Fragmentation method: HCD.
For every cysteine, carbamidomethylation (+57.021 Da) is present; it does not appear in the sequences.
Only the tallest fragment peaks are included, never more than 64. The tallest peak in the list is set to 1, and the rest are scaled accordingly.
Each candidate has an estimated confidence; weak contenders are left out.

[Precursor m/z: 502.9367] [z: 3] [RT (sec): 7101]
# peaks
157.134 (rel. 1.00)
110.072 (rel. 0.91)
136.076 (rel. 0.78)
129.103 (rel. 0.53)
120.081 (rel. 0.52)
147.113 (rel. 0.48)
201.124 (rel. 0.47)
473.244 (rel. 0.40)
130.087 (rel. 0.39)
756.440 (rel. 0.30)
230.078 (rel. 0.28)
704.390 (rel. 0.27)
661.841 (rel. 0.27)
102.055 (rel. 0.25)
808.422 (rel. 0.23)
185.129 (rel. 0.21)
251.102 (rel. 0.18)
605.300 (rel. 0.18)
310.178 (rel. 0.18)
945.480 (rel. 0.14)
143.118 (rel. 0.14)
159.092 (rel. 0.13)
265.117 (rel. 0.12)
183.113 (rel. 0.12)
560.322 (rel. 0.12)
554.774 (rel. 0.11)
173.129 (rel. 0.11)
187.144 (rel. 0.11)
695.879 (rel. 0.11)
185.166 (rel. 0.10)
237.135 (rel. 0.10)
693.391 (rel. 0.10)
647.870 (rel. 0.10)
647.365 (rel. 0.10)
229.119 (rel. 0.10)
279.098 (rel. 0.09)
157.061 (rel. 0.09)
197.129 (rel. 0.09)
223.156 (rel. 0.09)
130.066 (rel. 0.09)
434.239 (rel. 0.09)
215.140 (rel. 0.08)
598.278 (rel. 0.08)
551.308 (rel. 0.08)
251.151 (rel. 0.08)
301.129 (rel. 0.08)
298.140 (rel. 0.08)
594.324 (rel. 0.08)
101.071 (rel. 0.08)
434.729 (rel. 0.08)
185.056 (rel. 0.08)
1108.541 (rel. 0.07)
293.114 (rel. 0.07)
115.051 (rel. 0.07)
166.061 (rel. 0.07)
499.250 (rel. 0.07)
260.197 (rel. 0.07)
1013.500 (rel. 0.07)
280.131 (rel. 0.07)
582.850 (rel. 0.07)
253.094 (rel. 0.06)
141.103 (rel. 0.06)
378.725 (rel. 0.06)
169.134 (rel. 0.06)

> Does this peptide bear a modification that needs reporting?
No modifications to list.

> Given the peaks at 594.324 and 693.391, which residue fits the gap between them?
Difference 99.067, in line with valine (V) (residue mass 99.068).

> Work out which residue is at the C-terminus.
That is lysine (K).

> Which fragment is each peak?
147.113 (y1); 310.178 (y2); 594.324 (y5); 693.391 (y6); 808.422 (y7); 945.480 (y8); 473.244 (y8^2); 1108.541 (y9); 554.774 (y9^2); 605.300 (y10^2); 661.841 (y11^2); 185.129 (b2); 129.103 (y1-H2O); 130.087 (y1-NH3); 157.134 (a2); 187.144 (internal-LT-CO); 197.129 (internal-LT-H2O); 215.140 (internal-LT); 253.094 (internal-HD); 265.117 (internal-TY); 301.129 (internal-YH); 110.072 (H immonium); 136.076 (Y immonium)

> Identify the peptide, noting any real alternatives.
AILTYHDVGLNYK
P(correct): 0.99
Other contenders: none in contention

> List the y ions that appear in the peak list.
y1, y2, y5, y6, y7, y8, y9, y10 and y11.